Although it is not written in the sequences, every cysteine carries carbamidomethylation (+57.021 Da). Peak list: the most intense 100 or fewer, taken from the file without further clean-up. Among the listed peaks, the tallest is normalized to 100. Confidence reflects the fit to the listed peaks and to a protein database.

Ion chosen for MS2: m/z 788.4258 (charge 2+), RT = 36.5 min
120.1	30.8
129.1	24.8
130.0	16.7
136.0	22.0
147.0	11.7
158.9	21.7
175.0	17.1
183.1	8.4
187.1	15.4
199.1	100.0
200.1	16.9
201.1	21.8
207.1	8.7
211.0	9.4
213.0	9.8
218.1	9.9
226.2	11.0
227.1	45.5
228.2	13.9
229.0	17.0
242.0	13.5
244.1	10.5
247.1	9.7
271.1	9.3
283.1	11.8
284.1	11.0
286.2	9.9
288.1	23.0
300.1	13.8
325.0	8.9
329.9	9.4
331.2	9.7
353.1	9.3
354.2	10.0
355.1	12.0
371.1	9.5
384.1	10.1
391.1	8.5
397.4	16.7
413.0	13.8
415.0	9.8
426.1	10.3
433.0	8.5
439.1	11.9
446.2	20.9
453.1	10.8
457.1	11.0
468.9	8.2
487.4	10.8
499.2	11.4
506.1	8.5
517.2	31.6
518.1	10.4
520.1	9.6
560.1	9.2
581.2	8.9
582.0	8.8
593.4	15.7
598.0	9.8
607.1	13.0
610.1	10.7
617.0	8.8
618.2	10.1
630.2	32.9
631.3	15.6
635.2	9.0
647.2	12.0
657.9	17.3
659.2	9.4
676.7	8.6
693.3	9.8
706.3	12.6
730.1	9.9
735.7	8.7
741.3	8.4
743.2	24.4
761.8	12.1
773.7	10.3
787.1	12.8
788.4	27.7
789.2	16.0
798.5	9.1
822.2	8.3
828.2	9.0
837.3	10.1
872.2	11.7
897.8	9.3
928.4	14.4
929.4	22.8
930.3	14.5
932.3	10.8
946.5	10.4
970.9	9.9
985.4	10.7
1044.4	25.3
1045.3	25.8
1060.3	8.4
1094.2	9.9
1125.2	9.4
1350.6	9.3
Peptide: LLSSMDWLIADIAK [almost certain]
Modified residues: none; Elemental formula: C72H118N16O21S; Precursor mass error: -0.5 ppm; Matched intensity: 32%; Bonds covered: 10 of 13; From protein: ADP-ribosylation factor-like protein 2 (Arl2, Q06849); Protein positions: 165-178; Species: Drosophila melanogaster; Order taken from the database: S3-M5
What each peak is:
y1 147.0
imm(W) 158.9
a2 199.1
y2 218.1
b2 227.1
a3 286.2
y3 331.2
y4 446.2
y5-H2O 499.2
y5 517.2
y5 iso1 518.1
y6 630.2
y6 iso1 631.3
b6 647.2
y7 743.2
b8-H2O 928.4
y8 929.4
y8 iso1 930.3
b8 946.5
y9 1044.4

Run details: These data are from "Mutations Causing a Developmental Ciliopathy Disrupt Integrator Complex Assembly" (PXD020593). The study covers Drosophila melanogaster and Homo sapiens. The sample: strain: S2. The digest was prepared with trypsin. Recorded on Orbitrap Fusion. Fragment masses are of low resolution, good to about 0.5 m/z.